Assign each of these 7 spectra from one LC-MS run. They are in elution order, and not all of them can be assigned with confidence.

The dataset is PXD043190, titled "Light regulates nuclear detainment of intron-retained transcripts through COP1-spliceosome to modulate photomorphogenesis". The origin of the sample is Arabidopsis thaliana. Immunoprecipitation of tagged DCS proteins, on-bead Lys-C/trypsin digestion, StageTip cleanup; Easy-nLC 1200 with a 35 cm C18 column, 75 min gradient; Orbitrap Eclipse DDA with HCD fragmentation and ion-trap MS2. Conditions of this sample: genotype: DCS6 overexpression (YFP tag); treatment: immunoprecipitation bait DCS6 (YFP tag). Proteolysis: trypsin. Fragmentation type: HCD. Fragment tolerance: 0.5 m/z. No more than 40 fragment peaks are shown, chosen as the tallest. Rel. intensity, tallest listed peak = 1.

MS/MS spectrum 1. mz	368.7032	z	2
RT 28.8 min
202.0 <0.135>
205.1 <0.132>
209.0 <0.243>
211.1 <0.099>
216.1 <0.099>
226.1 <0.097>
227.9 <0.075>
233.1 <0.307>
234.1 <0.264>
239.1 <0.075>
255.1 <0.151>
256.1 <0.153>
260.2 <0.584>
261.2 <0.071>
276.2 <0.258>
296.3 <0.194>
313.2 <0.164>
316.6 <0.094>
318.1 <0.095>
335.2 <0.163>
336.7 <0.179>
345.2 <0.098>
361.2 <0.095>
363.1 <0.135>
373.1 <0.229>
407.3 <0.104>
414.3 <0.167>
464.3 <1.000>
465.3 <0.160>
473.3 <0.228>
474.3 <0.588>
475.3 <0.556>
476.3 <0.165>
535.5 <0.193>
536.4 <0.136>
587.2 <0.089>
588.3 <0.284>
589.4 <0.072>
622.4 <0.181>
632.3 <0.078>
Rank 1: NSAGFIK (90%)
PTMs: none
Precursor neutral mass: 735.392 Da
Stretches of unproven order: I6-K7
Identified fragments: y2 (260.2), y3 (407.3), y4 (464.3), y4 2+ (233.1), y5 (535.5), y6 (622.4), b2 (202.0), b3-H2O (255.1), b3-NH3 (256.1), b4-NH3 (313.2), y4 isotope (465.3)

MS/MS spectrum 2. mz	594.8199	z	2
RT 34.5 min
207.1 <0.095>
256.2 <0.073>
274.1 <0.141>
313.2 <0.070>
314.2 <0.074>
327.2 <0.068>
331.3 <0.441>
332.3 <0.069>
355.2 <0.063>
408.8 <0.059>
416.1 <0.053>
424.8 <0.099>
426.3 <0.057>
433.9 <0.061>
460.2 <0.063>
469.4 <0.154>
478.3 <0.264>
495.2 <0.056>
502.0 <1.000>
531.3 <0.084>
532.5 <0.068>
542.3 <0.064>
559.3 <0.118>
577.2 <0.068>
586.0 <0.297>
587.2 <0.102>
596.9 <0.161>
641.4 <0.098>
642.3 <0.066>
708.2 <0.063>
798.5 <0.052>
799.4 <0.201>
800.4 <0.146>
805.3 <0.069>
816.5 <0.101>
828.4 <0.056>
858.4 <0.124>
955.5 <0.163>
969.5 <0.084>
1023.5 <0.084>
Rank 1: ADSVSAVIDRR (98%)
PTMs: none
From protein: (thale cress) hypothetical protein (At3g04470, A0A384KM82)
Precursor neutral mass: 1187.625 Da
Stretches of unproven order: A1-D2, V7-D9
Identified fragments: y2 (331.3), y7 (816.5), y7 2+ (408.8), y9 2+ (502.0), b3 (274.1), b5 (460.2), b6 (531.3), b9 (858.4), y2-H2O (313.2), y2-NH3 (314.2), y4-NH3 (542.3), y5-NH3 (641.4), y7-H2O (798.5), y7-NH3 (799.4), b3-H2O (256.2), b4-H2O (355.2), y4 or y10 2+ (559.3), precursor-H2O 2+ (586.0)

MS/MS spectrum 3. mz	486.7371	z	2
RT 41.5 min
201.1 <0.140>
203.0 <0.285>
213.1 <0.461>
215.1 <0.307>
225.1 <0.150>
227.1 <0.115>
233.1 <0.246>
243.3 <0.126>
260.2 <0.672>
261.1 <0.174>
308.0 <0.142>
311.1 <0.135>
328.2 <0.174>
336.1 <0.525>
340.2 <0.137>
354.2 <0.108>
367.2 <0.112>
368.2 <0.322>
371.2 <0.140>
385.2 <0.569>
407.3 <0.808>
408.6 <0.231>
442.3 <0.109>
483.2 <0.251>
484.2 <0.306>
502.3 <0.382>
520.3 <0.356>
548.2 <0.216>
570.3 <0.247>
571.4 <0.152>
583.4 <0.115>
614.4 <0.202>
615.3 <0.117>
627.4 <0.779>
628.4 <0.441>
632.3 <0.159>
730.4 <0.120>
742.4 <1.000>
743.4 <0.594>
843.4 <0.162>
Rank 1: ETDGYFIK (98%)
PTMs: none
Precursor neutral mass: 971.460 Da
Stretches of unproven order: I7-K8
Identified fragments: y2 (260.2), y3 (407.3), y4 (570.3), y5 (627.4), y6 (742.4), y7 (843.4), y2-NH3 (243.3), b2-H2O (213.1), b3-H2O (328.2), b4-H2O (385.2), b5-H2O (548.2), a2 (203.0), y6 isotope (743.4)

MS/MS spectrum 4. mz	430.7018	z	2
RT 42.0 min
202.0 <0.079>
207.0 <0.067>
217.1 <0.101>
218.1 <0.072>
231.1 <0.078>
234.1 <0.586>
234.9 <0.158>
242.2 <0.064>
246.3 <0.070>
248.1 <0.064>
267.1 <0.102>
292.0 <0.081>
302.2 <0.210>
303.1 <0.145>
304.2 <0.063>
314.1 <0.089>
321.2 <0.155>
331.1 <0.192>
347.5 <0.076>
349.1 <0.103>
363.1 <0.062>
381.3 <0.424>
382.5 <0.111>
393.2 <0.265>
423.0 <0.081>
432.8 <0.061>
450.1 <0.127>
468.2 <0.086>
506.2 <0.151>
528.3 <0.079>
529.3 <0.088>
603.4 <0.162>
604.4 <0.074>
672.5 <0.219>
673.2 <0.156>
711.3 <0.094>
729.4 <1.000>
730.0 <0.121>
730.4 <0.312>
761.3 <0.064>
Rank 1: MGGSFFSK (90%)
PTMs: none
Precursor neutral mass: 859.389 Da
Stretches of unproven order: S7-K8
Identified fragments: y2 (234.1), y3 (381.3), y4 (528.3), y6 (672.5), y7 (729.4), b3 (246.3), y2-NH3 (217.1), y7-H2O (711.3), y3 isotope (382.5)

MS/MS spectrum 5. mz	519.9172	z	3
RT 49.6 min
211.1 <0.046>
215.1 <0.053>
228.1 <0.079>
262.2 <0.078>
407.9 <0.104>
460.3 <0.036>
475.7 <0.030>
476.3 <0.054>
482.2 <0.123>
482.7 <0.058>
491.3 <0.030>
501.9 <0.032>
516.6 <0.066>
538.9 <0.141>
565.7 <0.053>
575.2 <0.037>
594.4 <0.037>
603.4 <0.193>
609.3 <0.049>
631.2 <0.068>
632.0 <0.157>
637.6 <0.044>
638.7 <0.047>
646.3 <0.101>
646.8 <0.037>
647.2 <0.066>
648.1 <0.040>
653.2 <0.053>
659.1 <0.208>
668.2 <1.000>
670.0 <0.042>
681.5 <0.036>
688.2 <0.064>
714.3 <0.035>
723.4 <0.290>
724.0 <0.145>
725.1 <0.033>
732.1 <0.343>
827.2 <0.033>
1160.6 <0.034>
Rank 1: unidentified
Precursor neutral mass: 1556.730 Da

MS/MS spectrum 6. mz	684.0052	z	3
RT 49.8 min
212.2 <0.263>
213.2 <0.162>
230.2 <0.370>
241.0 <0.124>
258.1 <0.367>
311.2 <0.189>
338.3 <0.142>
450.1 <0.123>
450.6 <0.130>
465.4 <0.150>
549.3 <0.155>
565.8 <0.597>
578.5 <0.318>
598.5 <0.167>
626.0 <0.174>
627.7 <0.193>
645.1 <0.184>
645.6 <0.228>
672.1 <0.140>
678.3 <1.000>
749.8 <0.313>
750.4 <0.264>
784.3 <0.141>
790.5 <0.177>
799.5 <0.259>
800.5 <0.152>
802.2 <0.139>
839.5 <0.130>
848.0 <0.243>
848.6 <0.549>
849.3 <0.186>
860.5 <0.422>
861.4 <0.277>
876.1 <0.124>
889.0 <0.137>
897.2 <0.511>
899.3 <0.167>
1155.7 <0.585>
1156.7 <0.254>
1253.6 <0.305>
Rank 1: none found
Precursor neutral mass: 2048.994 Da

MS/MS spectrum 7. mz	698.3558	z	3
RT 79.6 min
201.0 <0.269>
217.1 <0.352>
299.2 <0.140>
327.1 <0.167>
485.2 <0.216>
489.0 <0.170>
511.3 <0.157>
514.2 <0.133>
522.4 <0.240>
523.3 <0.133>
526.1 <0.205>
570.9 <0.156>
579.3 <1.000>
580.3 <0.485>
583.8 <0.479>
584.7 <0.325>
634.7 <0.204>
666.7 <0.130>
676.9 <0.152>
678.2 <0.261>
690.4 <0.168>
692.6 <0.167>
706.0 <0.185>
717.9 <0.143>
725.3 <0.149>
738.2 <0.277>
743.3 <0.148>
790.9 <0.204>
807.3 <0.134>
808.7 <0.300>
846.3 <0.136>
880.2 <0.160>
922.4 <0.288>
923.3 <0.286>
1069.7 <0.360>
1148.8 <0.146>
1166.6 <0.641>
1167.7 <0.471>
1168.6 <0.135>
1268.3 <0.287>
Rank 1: AISLESPQTPFDEVGSFLR (99%)
PTMs: none
From protein: Protein root UVB sensitive 6 (RUS6, Q93YU2)
Precursor neutral mass: 2092.046 Da
Stretches of unproven order: A1-E5, S6-T9, S16-R19
Identified fragments: y4 (522.4), y5 (579.3), y6 (678.2), y7 (807.3), y8 (922.4), y9 (1069.7), y10 (1166.6), y10 2+ (583.8), b5 (514.2), y11 2+ or b12-H2O 2+ (634.7), precursor-H2O 3+ (692.6), y5 isotope (580.3), y10 isotope (1167.7)